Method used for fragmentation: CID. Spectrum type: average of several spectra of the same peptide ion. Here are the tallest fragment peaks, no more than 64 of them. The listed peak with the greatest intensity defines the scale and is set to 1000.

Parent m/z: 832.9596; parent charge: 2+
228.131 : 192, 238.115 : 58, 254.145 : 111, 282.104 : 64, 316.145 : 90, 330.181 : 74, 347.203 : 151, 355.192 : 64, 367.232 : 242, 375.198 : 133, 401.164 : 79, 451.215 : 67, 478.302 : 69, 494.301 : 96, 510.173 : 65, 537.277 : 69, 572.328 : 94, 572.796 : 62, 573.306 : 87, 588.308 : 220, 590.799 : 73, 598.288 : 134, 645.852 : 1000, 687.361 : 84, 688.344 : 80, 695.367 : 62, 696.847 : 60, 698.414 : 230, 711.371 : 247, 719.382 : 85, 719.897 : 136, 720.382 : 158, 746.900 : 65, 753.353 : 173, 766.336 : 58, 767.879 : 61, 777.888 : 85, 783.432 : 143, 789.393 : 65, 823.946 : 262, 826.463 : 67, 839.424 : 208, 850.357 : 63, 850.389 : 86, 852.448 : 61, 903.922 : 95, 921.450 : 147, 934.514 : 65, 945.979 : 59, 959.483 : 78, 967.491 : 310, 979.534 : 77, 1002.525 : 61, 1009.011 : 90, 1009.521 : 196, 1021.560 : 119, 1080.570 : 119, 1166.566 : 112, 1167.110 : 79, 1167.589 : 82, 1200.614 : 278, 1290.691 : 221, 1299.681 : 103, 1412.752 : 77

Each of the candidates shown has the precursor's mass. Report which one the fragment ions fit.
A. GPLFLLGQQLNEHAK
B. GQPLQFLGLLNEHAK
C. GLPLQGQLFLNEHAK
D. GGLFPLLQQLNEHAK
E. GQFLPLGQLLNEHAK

Answer: D (GGLFPLLQQLNEHAK).

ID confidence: 99%
Peak labels:
b3 228.13
a4 347.20
b4 375.20
y10-H2O++ 588.31
y5 598.29
y11++ 645.85
b7 698.41
y6 711.37
y12++ 719.38
prec-H2O++ 823.95
b8 826.46
y7 839.42
y8 967.49
y9 1080.57
y11 1290.69